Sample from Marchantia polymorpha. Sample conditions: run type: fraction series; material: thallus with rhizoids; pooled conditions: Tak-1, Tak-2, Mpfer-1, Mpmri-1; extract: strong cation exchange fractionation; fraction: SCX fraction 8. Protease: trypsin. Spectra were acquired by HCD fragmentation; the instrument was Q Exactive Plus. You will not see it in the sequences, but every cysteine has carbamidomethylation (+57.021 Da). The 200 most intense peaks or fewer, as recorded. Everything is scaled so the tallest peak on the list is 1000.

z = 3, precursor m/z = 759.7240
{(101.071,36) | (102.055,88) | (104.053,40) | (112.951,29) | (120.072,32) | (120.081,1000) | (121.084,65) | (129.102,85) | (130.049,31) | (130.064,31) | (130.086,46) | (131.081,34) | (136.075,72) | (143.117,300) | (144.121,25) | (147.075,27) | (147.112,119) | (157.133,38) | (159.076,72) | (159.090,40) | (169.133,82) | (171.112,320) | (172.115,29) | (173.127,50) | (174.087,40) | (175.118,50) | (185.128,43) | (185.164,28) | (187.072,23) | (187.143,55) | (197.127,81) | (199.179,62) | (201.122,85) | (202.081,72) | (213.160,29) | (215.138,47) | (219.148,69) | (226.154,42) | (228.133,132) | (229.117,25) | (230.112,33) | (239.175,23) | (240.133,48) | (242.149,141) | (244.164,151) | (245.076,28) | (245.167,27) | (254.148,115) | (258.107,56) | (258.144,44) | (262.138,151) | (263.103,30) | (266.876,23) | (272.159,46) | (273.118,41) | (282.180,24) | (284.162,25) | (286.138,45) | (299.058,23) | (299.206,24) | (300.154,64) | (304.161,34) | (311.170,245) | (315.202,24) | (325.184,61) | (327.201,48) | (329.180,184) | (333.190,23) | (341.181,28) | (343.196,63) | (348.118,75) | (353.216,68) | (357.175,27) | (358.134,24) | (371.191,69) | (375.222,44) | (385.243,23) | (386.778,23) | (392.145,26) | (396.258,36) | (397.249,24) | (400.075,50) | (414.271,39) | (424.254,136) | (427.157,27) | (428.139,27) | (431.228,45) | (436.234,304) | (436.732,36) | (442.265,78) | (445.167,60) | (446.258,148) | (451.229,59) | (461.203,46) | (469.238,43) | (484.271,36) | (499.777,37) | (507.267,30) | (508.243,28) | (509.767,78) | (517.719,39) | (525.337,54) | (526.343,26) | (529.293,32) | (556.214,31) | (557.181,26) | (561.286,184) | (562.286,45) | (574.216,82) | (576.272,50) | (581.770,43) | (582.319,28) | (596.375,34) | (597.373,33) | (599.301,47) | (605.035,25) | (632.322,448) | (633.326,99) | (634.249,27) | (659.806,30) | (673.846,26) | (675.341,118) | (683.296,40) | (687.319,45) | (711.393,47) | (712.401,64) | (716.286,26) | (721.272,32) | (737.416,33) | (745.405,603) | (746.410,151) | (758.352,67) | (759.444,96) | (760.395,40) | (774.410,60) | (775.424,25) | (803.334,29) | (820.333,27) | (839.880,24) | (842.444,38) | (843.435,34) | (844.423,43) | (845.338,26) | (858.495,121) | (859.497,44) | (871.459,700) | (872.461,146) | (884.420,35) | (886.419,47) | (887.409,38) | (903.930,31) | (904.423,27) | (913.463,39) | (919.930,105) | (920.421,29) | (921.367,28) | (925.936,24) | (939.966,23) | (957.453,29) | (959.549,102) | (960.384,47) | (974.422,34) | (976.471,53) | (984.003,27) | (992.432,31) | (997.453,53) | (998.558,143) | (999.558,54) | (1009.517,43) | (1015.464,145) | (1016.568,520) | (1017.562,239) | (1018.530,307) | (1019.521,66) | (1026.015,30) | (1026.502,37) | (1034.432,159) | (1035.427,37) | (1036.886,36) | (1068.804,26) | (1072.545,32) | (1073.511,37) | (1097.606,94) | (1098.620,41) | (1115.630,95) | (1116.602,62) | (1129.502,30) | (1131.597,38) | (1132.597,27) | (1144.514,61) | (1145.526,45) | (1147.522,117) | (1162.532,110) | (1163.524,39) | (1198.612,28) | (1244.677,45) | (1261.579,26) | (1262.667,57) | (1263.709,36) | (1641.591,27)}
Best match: AVASISAGNDEFVGTLIADAIDK (confident, 99%)
Mods: none
Elemental formula: C99H161N25O36
Backbone bonds with an ion: 16 of 22
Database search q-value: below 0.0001
Species: Marchantia polymorpha
Order not fixed by the main ion series: A1-V2, A7-D10, V13-T15
Labelled peaks:
102.06: Imm-E
120.08: Imm-F
121.08: Imm-F isotope
129.10: y1-H2O+
130.09: y1-NH3+
131.08: int. AS-CO
143.12: a2+
144.12: a2+ isotope
147.11: y1+
157.13: int. IA-CO
159.08: int. AS
171.11: b2+
172.12: b2+ isotope
173.13: int. SI-CO
185.13: int. IA
187.07: int. AD
187.14: int. TL-CO
197.13: int. TL-H2O
201.12: int. SI
215.14: int. TL
229.12: int. ID
240.13: int. VAS-H2O
242.15: b3+
245.08: int. DE
254.15: int. ASI-H2O
258.11: int. ADA
258.14: int. VAS
262.14: y2+
272.16: int. ASI
300.15: int. IAD
311.17: b4-H2O+
329.18: b4+
358.13: int. AGND
371.19: int. IADA
375.22: y3+
385.24: int. GTLI
392.15: int. DEF
414.27: a5+
424.25: b5-H2O+
442.27: b5+
446.26: y4+
499.78: y10-H2O++
529.29: b6+
561.29: y5+
562.29: y5+ isotope
582.32: b7-H2O+
632.32: y6+
633.33: y6+ isotope
745.41: y7+
746.41: y7+ isotope
858.50: y8+
859.50: y8+ isotope
886.42: b10+
997.45: b11-H2O+
1015.46: b11+
1097.61: y11-H2O+
1115.63: y11+
1144.51: b12-H2O+
1145.53: b12-H2O+ isotope
1162.53: b12+
1244.68: y12-H2O+